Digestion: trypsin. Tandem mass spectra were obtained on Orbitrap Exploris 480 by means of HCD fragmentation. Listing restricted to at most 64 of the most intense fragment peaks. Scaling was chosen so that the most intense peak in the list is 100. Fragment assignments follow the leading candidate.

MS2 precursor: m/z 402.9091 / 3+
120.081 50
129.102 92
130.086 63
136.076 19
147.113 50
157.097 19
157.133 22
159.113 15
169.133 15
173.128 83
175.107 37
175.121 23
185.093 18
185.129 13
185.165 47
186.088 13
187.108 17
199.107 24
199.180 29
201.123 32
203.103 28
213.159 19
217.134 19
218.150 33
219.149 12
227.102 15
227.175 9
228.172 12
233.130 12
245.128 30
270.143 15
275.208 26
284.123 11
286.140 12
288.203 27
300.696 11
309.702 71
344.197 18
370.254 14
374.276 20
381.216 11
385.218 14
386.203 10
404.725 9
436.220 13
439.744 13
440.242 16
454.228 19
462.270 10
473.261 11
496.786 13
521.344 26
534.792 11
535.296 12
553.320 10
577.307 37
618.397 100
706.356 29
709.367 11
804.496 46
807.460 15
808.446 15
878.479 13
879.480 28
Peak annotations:
120.081: immonium F
129.102: y1-H2O
130.086: y1-NH3
147.113: y1
175.107: a2
185.093: b2-H2O
203.103: b2
275.208: y2
286.140: b3-H2O
309.702: y5²⁺
344.197: internal-VPF
374.276: y3
521.344: y4
618.397: y5
804.496: y7
Suggested sequence: TTTVSVPFVKK
Confidence: 0.99
Mods: none
Formula: C56H95N13O16
Calculated monoisotopic mass: 1205.7020 Da
Mass error: +2.9 ppm
Intensity explained: 41%
Cleavages seen: 7 of 10
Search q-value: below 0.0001
Precursor neutral mass: 1205.705 Da
Residues the ladder does not order: T3-V4, S5-V6